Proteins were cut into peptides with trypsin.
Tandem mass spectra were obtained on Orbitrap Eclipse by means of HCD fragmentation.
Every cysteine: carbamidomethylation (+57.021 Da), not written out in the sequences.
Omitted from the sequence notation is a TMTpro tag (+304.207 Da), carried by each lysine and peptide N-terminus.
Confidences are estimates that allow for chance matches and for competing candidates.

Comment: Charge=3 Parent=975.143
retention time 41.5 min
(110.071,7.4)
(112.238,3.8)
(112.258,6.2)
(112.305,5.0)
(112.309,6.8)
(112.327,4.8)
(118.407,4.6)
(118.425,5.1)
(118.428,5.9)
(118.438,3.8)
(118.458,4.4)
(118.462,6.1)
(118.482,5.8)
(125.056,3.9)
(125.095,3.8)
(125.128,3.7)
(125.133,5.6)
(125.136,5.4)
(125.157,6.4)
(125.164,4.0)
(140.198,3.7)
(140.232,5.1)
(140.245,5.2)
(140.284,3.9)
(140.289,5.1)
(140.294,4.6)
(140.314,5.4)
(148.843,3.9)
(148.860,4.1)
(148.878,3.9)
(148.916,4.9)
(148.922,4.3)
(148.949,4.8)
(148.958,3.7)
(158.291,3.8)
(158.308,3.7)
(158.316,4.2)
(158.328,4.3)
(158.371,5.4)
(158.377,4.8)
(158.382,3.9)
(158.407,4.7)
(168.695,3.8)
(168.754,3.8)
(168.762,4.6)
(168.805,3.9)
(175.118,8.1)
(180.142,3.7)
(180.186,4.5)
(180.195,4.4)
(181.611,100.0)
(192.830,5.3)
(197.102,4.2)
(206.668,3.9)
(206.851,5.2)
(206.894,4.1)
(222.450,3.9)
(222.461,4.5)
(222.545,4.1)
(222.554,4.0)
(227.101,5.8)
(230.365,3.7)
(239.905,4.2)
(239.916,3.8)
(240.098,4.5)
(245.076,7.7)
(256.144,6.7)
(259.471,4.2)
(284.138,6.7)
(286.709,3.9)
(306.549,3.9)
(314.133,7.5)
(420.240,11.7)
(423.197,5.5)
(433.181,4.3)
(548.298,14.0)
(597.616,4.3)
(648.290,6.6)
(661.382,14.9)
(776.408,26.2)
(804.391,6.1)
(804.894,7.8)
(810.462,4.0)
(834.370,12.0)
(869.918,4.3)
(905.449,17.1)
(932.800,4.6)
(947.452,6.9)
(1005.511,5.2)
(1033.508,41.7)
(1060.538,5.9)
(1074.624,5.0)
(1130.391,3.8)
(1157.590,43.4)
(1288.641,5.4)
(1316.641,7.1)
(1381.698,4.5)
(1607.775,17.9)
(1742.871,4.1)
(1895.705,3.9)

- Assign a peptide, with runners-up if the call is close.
  DQIDEQPWPESHPIIWQSEER
Reliability: 99%

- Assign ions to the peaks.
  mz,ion
1157.590,y_9
1033.508,b_6
776.408,b_4
1607.775,y_13
905.449,b_5
661.382,b_3
548.298,b_2
834.370,y_6
420.240,b_1
175.118,y_1
804.894,y_13++ isotope
314.133,int(PES)
110.071,Imm-H
1316.641,b_8
947.452,y_7
648.290,y_5
804.391,y_13++
1060.538,y_8
1288.641,a_8
1005.511,a_6

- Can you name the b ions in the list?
  b1, b2, b3, b4, b5, b6 and b8.

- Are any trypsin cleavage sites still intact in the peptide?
  Missed cleavages: none.

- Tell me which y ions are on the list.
  y1, y5, y6, y7, y8, y9 and y13.